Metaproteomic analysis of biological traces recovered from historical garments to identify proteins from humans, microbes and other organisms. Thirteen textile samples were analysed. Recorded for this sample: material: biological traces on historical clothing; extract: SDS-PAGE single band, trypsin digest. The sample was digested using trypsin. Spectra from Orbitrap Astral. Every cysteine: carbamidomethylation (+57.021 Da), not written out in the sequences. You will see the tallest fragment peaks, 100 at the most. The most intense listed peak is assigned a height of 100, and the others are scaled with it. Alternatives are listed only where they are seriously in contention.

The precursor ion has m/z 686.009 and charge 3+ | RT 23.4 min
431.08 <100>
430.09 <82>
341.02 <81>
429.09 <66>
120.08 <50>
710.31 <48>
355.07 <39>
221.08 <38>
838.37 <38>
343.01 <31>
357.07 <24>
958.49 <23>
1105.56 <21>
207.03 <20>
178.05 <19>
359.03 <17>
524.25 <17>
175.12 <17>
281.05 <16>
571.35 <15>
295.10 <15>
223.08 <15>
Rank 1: TRLTVQSGDFLQGEGEYR (prob. 90%)
Formula: C88H138N26O31
Intensity explained: 29%
Backbone bonds with an ion: 7 of 17
Observed mass: 2055.005 Da
Residues whose order the peaks leave open: T1-V5, Q6-D9, G13-E14, G15-Y17
Fragment ions: imm F = 120.08; y1 = 175.12; y4 = 524.25; b5 = 571.35; y6 = 710.31; y7 = 838.37; b9 = 958.49; b10 = 1105.56